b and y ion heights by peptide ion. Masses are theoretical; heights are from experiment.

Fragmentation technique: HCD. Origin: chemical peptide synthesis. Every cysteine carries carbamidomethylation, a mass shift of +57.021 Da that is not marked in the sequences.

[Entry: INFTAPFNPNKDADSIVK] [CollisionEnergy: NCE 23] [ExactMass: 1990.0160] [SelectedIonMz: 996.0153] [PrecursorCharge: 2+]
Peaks
m/z: 147.1128; Int: 0.10 y1
m/z: 228.1343; Int: 0.14 b2
m/z: 246.1812; Int: 0.21 y2
m/z: 446.2973; Int: 0.74 y4
m/z: 547.2875; Int: 0.43 b5
m/z: 722.8752; Int: 1.00 y13++
m/z: 758.3937; Int: 0.14 y14++
m/z: 808.9175; Int: 0.35 y15++
m/z: 882.4518; Int: 0.37 y16++
m/z: 905.4516; Int: 0.17 b8
m/z: 922.9625; Int: 0.16 b17++
m/z: 1086.5790; Int: 0.41 y10
m/z: 1359.6692; Int: 0.14 b12
m/z: 1444.7430; Int: 0.96 y13
m/z: 1545.7333; Int: 0.19 b14
END

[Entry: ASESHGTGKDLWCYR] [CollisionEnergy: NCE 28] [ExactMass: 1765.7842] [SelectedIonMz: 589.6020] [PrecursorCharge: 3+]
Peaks
m/z: 159.0764; Int: 0.32 b2
m/z: 175.1190; Int: 0.47 y1
m/z: 485.7149; Int: 0.31 b10++
m/z: 498.2129; Int: 0.51 y3
m/z: 512.2100; Int: 0.22 b5
m/z: 542.2569; Int: 0.25 b11++
m/z: 599.7873; Int: 0.09 y9++
m/z: 628.2980; Int: 0.60 y10++
m/z: 684.2922; Int: 1.00 y4
m/z: 696.8275; Int: 0.46 y11++
m/z: 727.3005; Int: 0.11 b8
m/z: 740.3435; Int: 0.63 y12++
m/z: 797.3763; Int: 0.30 y5
m/z: 804.8648; Int: 0.40 y13++
m/z: 848.3808; Int: 0.35 y14++
m/z: 912.4033; Int: 0.41 y6
END

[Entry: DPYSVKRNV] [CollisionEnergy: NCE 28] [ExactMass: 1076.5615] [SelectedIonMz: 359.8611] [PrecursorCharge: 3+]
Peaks
m/z: 118.0863; Int: 0.10 y1
m/z: 232.1292; Int: 0.07 y2
m/z: 308.2005; Int: 0.11 y5++
m/z: 351.7165; Int: 1.00 y6++
m/z: 388.2303; Int: 0.11 y3
m/z: 433.2481; Int: 0.90 y7++
m/z: 481.7745; Int: 0.36 y8++
m/z: 516.3253; Int: 0.48 y4
m/z: 615.3937; Int: 0.18 y5
m/z: 702.4257; Int: 0.35 y6
m/z: 865.4890; Int: 0.12 y7
END

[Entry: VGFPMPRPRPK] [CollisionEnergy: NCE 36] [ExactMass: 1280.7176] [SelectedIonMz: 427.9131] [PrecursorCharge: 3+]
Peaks
m/z: 147.1128; Int: 0.06 y1
m/z: 157.0972; Int: 0.14 b2
m/z: 244.1656; Int: 0.11 y2
m/z: 304.1656; Int: 0.01 b3
m/z: 375.7403; Int: 0.21 y6++
m/z: 400.2667; Int: 0.02 y3
m/z: 441.2605; Int: 0.08 y7++
m/z: 489.7869; Int: 0.84 y8++
m/z: 497.3195; Int: 0.20 y4
m/z: 563.3211; Int: 0.23 y9++
m/z: 591.8318; Int: 1.00 y10++
m/z: 750.4733; Int: 0.10 y6
m/z: 785.4127; Int: 0.01 b7
m/z: 881.5138; Int: 0.03 y7
m/z: 978.5666; Int: 0.06 y8
END

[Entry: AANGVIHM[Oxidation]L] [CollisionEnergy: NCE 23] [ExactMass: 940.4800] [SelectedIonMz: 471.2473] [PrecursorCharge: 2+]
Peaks
m/z: 132.1019; Int: 0.13 y1
m/z: 143.0815; Int: 0.58 b2
m/z: 257.1244; Int: 0.15 b3
m/z: 279.1373; Int: 0.11 y2
m/z: 314.1459; Int: 0.15 b4
m/z: 314.6780; Int: 0.01 y5++
m/z: 343.1887; Int: 0.01 y6++
m/z: 400.2102; Int: 0.43 y7++
m/z: 405.7000; Int: 0.05 b8++
m/z: 413.2143; Int: 0.14 b5
m/z: 416.1962; Int: 0.42 y3
m/z: 435.7287; Int: 0.09 y8++
m/z: 526.2984; Int: 0.02 b6
m/z: 529.2803; Int: 1.00 y4
m/z: 628.3487; Int: 0.21 y5
m/z: 663.3573; Int: 0.02 b7
m/z: 685.3702; Int: 0.66 y6
m/z: 799.4131; Int: 0.86 y7
m/z: 810.3927; Int: 0.03 b8
m/z: 870.4502; Int: 0.06 y8
END

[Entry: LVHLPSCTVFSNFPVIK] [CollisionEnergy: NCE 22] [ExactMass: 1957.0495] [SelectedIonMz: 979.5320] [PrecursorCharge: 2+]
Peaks
m/z: 350.2187; Int: 0.34 b3
m/z: 456.3181; Int: 0.07 y4
m/z: 463.3027; Int: 0.90 b4
m/z: 804.9263; Int: 0.10 y14++
m/z: 849.9373; Int: 0.03 b15++
m/z: 873.4558; Int: 0.60 y15++
m/z: 906.4793; Int: 0.10 b16++
m/z: 922.9900; Int: 0.07 y16++
m/z: 951.5298; Int: 0.02 y8
m/z: 1007.5342; Int: 0.03 b9
m/z: 1154.6027; Int: 0.03 b10
m/z: 1495.7614; Int: 1.00 y13
m/z: 1502.7461; Int: 0.07 b13
m/z: 1608.8455; Int: 0.10 y14
END

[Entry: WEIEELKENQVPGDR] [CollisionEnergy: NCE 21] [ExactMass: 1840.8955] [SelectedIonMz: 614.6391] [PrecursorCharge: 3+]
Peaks
m/z: 175.1190; Int: 0.02 y1
m/z: 222.6137; Int: 0.06 y4++
m/z: 272.1479; Int: 0.01 y5++
m/z: 316.1292; Int: 0.43 b2
m/z: 336.1772; Int: 0.01 y6++
m/z: 347.1674; Int: 0.01 y3
m/z: 393.1987; Int: 0.01 y7++
m/z: 429.2133; Int: 0.08 b3
m/z: 444.2201; Int: 0.61 y4
m/z: 457.7200; Int: 0.01 y8++
m/z: 521.7675; Int: 0.05 y9++
m/z: 529.2637; Int: 0.01 b8++
m/z: 543.2885; Int: 0.08 y5
m/z: 558.2559; Int: 0.03 b4
m/z: 578.3094; Int: 0.10 y10++
m/z: 586.2852; Int: 0.04 b9++
m/z: 642.8307; Int: 0.12 y11++
m/z: 650.3144; Int: 0.12 b10++
m/z: 671.3471; Int: 0.02 y6
m/z: 687.2985; Int: 0.02 b5
m/z: 699.8486; Int: 0.11 b11++
m/z: 707.3521; Int: 0.40 y12++
m/z: 763.8941; Int: 1.00 y13++
m/z: 785.3900; Int: 0.01 y7
m/z: 800.3825; Int: 0.05 b6
m/z: 828.4154; Int: 0.17 y14++
m/z: 834.3992; Int: 0.01 b14++
m/z: 914.4326; Int: 0.02 y8
m/z: 1042.5276; Int: 0.01 y9
m/z: 1057.5200; Int: 0.01 b8
m/z: 1171.5630; Int: 0.01 b9
m/z: 1299.6216; Int: 0.01 b10
m/z: 1398.6899; Int: 0.01 b11
END

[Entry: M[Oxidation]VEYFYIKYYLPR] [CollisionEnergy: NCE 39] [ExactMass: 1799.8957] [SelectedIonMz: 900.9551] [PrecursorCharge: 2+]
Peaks
m/z: 175.1190; Int: 0.63 y1
m/z: 247.1111; Int: 1.00 b2
m/z: 272.1717; Int: 0.64 y2
m/z: 376.1537; Int: 0.89 b3
m/z: 385.2558; Int: 0.18 y3
m/z: 539.2170; Int: 0.17 b4
m/z: 548.3191; Int: 0.39 y4
m/z: 711.3824; Int: 0.66 y5
m/z: 839.4774; Int: 0.90 y6
m/z: 952.5615; Int: 0.63 y7
m/z: 1115.6248; Int: 0.90 y8
m/z: 1262.6932; Int: 0.79 y9
m/z: 1425.7566; Int: 0.42 y10
m/z: 1554.7991; Int: 0.55 y11
END

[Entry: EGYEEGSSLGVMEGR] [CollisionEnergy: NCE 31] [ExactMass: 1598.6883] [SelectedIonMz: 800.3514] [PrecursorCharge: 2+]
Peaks
m/z: 175.1190; Int: 0.07 y1
m/z: 187.0713; Int: 0.13 b2
m/z: 232.1404; Int: 0.26 y2
m/z: 350.1347; Int: 0.15 b3
m/z: 361.1830; Int: 0.13 y3
m/z: 479.1772; Int: 0.09 b4
m/z: 492.2235; Int: 0.39 y4
m/z: 591.2919; Int: 0.11 y5
m/z: 608.2198; Int: 0.02 b5
m/z: 648.3134; Int: 0.59 y6
m/z: 665.2413; Int: 0.01 b6
m/z: 752.2733; Int: 0.01 b7
m/z: 761.3975; Int: 0.31 y7
m/z: 839.3054; Int: 0.01 b8
m/z: 848.4294; Int: 0.38 y8
m/z: 935.4615; Int: 0.33 y9
m/z: 952.3894; Int: 0.01 b9
m/z: 992.4830; Int: 1.00 y10
m/z: 1121.5255; Int: 0.64 y11
m/z: 1250.5681; Int: 0.27 y12
m/z: 1413.6315; Int: 0.02 y13
m/z: 1470.6530; Int: 0.01 y14
END

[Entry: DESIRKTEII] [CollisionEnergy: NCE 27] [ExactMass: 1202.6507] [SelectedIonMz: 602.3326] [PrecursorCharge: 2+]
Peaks
m/z: 132.1019; Int: 0.07 y1
m/z: 245.0768; Int: 0.32 b2
m/z: 245.1860; Int: 0.20 y2
m/z: 332.1089; Int: 0.11 b3
m/z: 374.2286; Int: 0.02 y3
m/z: 415.7220; Int: 0.03 b7++
m/z: 436.7818; Int: 0.02 y7++
m/z: 445.1929; Int: 0.01 b4
m/z: 475.2762; Int: 0.01 y4
m/z: 480.2433; Int: 0.27 b8++
m/z: 480.2979; Int: 0.20 y8++
m/z: 536.7853; Int: 1.00 b9++
m/z: 544.8192; Int: 0.44 y9++
m/z: 601.2940; Int: 0.06 b5
m/z: 729.3890; Int: 0.07 b6
m/z: 759.4723; Int: 0.04 y6
m/z: 830.4366; Int: 0.04 b7
m/z: 872.5564; Int: 0.02 y7
m/z: 1072.5634; Int: 0.03 b9
END

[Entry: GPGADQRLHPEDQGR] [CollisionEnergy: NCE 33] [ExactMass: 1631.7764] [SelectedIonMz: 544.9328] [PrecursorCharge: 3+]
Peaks
m/z: 155.0815; Int: 0.17 b2
m/z: 175.1190; Int: 0.08 y1
m/z: 212.1030; Int: 0.11 b3
m/z: 283.1401; Int: 0.05 b4
m/z: 351.1643; Int: 0.74 y6++
m/z: 360.1990; Int: 0.28 y3
m/z: 398.1670; Int: 0.06 b5
m/z: 419.6937; Int: 0.07 y7++
m/z: 466.7385; Int: 0.46 b9++
m/z: 475.2259; Int: 0.13 y4
m/z: 604.2686; Int: 0.13 y5
m/z: 618.3156; Int: 0.40 y10++
m/z: 637.2996; Int: 0.13 b12++
m/z: 675.8291; Int: 0.34 y11++
m/z: 682.3267; Int: 0.06 b7
m/z: 701.3213; Int: 0.74 y6
m/z: 701.3289; Int: 0.74 b13++
m/z: 711.3477; Int: 0.15 y12++
m/z: 739.8584; Int: 1.00 y13++
m/z: 795.4108; Int: 0.06 b8
m/z: 932.4697; Int: 0.29 b9
END